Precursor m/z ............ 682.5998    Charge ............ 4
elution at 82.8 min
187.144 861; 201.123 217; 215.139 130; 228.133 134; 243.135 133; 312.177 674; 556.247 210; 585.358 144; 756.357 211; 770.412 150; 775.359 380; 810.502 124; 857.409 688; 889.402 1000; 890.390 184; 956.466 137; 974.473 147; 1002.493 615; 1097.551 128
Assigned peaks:
y2: 312.177
y4: 556.247
y6: 756.357
y7: 857.409
y8: 956.466
b7: 775.359
b8: 889.402
b9: 1002.493
int(SI): 201.123
int(IE-CO): 215.139
int(NI): 228.133
int(IE): 243.135
Proposed peptide: RESISSDNIPM(+15.99)KLVNAVTSIEDHR
Probability correct: 90%
Elemental formula: C113H191N35O41S; Precursor error: +1.6 ppm; Bonds covered: 8 of 23; Taxon: Streptococcus mutans

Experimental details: Origin (species): Streptococcus mutans serotype C. Experimental condition: material: cytoplasmic membrane; medium: Terleckyj defined medium; genotype: srtA deletion. The digestion used trypsin. Data were collected on Q Exactive HF.